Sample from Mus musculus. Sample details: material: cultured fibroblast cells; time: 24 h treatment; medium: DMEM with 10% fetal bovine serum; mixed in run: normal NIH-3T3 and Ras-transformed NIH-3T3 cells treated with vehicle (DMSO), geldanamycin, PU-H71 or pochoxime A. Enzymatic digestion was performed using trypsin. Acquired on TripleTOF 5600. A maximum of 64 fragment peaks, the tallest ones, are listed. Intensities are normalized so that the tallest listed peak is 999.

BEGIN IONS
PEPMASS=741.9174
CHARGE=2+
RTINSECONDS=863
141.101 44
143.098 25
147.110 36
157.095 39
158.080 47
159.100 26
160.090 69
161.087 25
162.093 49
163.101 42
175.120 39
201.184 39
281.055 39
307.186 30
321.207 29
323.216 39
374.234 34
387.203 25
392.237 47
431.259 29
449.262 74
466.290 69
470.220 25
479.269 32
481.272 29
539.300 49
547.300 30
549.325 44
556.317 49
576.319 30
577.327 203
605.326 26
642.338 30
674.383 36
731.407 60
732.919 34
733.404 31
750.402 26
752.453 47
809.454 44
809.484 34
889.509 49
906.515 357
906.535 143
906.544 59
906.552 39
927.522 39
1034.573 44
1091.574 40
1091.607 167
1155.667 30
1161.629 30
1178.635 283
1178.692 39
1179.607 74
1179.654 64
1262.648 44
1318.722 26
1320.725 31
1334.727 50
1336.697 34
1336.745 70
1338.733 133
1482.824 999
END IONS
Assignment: [iTRAQ8plex]-SGQPGPVGPAGVR - 0.99
Formula: C57[13C]7H107N20[15N]O19
Share of listed intensity explained: 29%
Backbone bonds with an ion: 7 of 12
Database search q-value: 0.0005
From protein: Collagen alpha-2(I) chain (Col1a2, Q01149)
Taxon: Mus musculus
Residues whose order the peaks leave open: P6-V7, G8-V12
Assigned peaks:
175.120  y(1)
556.317  y(6)
752.453  y(8)
809.454  y(9)
906.515  y(10)
1034.573  y(11)
1091.607  y(12)
449.262  b(2)
577.327  b(3)
674.383  b(4)
731.407  b(5)
927.522  b(7)
539.300  y(6)-NH3
431.259  b(2)-H2O
549.325  a(3)
732.919  precursor-H2O^2+
733.404  precursor-NH3^2+